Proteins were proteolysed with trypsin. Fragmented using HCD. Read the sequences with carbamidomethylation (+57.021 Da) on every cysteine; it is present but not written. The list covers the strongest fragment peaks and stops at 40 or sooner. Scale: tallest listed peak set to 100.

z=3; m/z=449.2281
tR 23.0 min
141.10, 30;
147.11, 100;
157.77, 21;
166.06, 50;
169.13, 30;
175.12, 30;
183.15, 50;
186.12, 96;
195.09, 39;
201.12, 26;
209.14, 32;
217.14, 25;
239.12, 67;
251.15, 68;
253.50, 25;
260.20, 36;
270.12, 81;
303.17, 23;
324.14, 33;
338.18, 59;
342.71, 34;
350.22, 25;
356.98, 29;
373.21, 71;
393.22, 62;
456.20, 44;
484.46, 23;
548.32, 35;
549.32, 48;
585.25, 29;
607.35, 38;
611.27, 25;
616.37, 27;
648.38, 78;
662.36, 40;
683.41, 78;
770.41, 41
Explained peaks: 201.12 b2, 270.12 y2, 338.18 b3, 456.20 y3, 548.32 b5, 585.25 y4, 662.36 b6
Sequence: VTHPINVEWHN
Probability: 99%
Alternative assignments: none in contention
Chemical formula: C61H88N18O17
Calculated mass: 1344.6575 Da
Mass error: +3.7 ppm
Intensity explained: 19%
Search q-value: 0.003